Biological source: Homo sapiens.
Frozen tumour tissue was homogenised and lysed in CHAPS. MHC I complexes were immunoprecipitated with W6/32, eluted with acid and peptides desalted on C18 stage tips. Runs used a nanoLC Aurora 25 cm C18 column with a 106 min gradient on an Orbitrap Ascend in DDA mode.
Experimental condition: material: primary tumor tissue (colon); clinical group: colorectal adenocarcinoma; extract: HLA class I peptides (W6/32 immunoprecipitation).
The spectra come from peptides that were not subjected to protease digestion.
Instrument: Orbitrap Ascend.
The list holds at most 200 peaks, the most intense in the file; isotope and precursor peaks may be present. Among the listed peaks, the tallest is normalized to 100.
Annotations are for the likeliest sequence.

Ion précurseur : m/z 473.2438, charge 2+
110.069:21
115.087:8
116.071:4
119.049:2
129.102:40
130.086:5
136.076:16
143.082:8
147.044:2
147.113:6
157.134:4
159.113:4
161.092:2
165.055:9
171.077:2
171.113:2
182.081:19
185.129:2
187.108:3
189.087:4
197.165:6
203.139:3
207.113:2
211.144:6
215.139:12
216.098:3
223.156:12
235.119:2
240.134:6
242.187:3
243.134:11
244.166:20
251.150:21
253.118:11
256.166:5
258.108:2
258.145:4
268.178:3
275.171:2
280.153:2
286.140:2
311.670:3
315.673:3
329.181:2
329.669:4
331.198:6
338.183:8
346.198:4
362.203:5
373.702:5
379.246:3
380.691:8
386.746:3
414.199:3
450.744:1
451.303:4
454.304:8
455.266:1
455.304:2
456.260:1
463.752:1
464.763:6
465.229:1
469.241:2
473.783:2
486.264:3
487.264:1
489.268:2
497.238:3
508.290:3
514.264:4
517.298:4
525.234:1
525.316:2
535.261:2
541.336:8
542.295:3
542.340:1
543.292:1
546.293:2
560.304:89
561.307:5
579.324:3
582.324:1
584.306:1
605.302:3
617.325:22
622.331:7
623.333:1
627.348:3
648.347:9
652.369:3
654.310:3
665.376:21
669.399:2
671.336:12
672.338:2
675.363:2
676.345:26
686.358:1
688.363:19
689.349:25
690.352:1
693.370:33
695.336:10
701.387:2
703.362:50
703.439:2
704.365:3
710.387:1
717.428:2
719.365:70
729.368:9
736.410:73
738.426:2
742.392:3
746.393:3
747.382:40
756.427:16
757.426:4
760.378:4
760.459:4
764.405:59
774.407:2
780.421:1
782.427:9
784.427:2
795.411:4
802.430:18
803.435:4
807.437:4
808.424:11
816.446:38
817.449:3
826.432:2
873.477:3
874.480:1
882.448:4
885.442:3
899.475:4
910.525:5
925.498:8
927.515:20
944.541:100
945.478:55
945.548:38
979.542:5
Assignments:
mz,ion
736.410,a7
764.405,b7
945.478,prec
747.382,b7-17
693.370,b6
676.345,b6-17
251.150,b2
110.069,H immonium
665.376,a6
182.081,y1
136.076,Y immonium
223.156,a2
808.424,y7
253.118,y2
695.336,y6
338.183,b6-18(2+)
622.331,b5
373.702,b7-18(2+)
508.290,b4
746.393,b7-18
311.670,b5(2+)
605.302,b5-17
379.246,b3
675.363,b6-18
623.333,b5+i
Sequences that fit:
1. HLKENAAY (99%)
Modified residues: none
Calculated mass: 944.4716 Da
Cleavages seen: 7 of 7
Likely interfering peptide: KIGEVSSPK [z=2] - y1 147.113, b2 242.187, y2 244.166, y3 331.198, y5 517.298, b7 701.387, y7 703.362, y8 816.446